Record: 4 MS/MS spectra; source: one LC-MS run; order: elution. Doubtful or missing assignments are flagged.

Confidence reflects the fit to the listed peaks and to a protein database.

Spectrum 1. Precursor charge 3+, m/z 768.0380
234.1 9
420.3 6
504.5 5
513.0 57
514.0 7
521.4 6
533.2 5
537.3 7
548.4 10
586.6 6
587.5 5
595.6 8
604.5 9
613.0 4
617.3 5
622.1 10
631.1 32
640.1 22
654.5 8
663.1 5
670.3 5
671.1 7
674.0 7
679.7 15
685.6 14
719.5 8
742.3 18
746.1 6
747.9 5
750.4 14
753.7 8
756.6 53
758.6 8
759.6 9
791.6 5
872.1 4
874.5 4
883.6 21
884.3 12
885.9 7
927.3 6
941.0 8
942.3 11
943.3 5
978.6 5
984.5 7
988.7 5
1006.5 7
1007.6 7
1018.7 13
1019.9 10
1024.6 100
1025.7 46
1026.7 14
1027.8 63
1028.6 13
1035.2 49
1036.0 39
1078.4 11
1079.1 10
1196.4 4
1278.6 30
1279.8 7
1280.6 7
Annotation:
| m/z | ion |
|---|---|
| 234.1 | y2 |
| 420.3 | y4 |
| 533.2 | y5 |
| 670.3 | y6 |
| 927.3 | y8 |
| 1024.6 | y9 |
| 513.0 | y9^2 |
| 548.4 | y10^2 |
| 1196.4 | y11 |
| 663.1 | y12^2 |
| 883.6 | y16^2 |
| 1027.8 | y19^2 |
| 685.6 | y19^3 |
| 537.3 | b5 |
| 978.6 | b9 |
| 604.5 | b11^2 |
| 1278.6 | b12 |
| 640.1 | b12^2 |
| 942.3 | b17^2 |
| 1035.2 | b19^2 |
| 1006.5 | y9-H2O |
| 874.5 | y16-H2O^2 |
| 1018.7 | y19-H2O^2 |
| 617.3 | b6-NH3 |
| 631.1 | b12-H2O^2 |
| 719.5 | b20^3 or y20^3 |
| 1078.4 | y20^2 or b20^2 |
| 1025.7 | y9 isotope |
| 1279.8 | b12 isotope |
Interpretation: FTSSNPKSEQTAPEQHIGESK
Confidence in the match: 0.99
Other candidates: -
Modified residues: none
Theoretical neutral mass: 2301.0873 Da
Cleavages seen: 11 of 20
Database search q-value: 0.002

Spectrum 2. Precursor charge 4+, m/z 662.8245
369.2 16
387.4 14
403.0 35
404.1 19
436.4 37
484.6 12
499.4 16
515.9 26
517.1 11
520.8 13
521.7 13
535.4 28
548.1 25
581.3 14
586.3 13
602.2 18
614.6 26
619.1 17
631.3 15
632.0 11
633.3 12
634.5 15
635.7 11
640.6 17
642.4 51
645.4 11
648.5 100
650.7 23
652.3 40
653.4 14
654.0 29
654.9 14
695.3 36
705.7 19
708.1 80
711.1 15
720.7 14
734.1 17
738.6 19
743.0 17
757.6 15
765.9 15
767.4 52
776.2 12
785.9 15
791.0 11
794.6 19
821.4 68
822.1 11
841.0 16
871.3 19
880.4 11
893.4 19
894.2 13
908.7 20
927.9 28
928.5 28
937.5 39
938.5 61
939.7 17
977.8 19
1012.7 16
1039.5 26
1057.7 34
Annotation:
| m/z | ion |
|---|---|
| 436.4 | y4 |
| 535.4 | y5 |
| 695.3 | y6 |
| 794.6 | y7 |
| 908.7 | y8 |
| 711.1 | y14^2 |
| 791.0 | y15^2 |
| 708.1 | b12^2 |
| 757.6 | b13^2 |
| 821.4 | b15^2 |
| 871.3 | b16^2 |
| 977.8 | b18^2 |
| 1057.7 | b19^2 |
| 937.5 | b8-H2O |
Interpretation: LLEGEEQRLC[+57.0215]EGVGAVNVC[+57.0215]VSSSR
Confidence in the match: 0.90
Other candidates: -
Modified residues: carbamidomethylation on C10 and carbamidomethylation on C19
Theoretical neutral mass: 2647.2694 Da
Cleavages seen: 10 of 23
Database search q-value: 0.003

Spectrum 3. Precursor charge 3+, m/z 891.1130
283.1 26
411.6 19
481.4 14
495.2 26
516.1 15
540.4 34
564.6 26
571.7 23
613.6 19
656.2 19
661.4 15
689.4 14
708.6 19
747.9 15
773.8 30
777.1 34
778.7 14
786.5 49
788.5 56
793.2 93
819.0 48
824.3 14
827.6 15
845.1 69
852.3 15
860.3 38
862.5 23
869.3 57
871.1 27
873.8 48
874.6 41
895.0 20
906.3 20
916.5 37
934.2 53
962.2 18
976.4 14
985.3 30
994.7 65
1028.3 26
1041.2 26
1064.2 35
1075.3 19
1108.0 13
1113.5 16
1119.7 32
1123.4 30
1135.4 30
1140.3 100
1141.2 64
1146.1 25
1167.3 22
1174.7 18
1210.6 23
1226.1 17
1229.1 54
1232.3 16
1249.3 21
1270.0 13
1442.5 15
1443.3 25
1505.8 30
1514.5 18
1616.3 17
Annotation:
| m/z | ion |
|---|---|
| 1123.4 | y10 |
| 661.4 | y12^2 |
| 869.3 | y16^2 |
| 976.4 | y18^2 |
| 1140.3 | y21^2 |
| 411.6 | b7^2 |
| 962.2 | b18^2 |
| 1249.3 | b23^2 |
| 916.5 | b8-H2O |
| 906.3 | y8-NH3 or a8 |
Interpretation: [+42.0106]-MAM[+15.9949]ATRTLGFVLPTSLSSQPSFDR
Confidence in the match: 0.40
Other candidates: [+42.0106]-M[+15.9949]AMATRTLGFVLPTSLSSQPSFDR [0.20]
The doubt is over which residue is modified.

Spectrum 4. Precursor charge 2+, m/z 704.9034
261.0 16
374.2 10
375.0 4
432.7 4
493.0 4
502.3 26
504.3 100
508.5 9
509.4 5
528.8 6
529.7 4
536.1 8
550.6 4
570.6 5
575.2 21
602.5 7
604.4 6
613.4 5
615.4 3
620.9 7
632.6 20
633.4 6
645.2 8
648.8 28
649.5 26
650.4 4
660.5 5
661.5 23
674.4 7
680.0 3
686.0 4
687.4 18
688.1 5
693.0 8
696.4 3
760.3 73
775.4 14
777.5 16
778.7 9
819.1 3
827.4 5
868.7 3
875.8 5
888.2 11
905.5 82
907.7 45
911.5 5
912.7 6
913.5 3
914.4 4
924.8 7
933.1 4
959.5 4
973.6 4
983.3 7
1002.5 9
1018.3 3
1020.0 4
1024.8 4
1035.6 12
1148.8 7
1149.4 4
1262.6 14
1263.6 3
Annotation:
| m/z | ion |
|---|---|
| 504.3 | y4 |
| 760.3 | y6 |
| 907.7 | y7 |
| 1035.6 | y8 |
| 1148.8 | y9 |
| 575.2 | y9^2 |
| 648.8 | y10^2 |
| 261.0 | b2 |
| 374.2 | b3 |
| 502.3 | b4 |
| 649.5 | b5 |
| 777.5 | b6 |
| 905.5 | b7 |
| 615.4 | y5-NH3 |
| 632.6 | y5 or b5-NH3 |
| 650.4 | b5 isotope |
| 778.7 | b6 isotope |
Interpretation: LFIKFQQTDLR
Confidence in the match: 0.90
Other candidates: -
Modified residues: none
Theoretical neutral mass: 1407.7874 Da
Cleavages seen: 7 of 10
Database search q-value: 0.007
Organism: Arabidopsis thaliana

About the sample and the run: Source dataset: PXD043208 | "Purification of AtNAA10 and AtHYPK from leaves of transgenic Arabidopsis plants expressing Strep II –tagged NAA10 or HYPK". The sample derives from Arabidopsis thaliana. Experimental condition: material: leaf; time: 6 weeks after germination; medium: soil, short-day; extract: Strep-Tactin XT affinity pull-down eluate. Proteins were subjected to digestion with trypsin. Spectra from Q Exactive HF, fragmentation method CID. Fragments were measured at unit resolution, so match them within 0.5 m/z.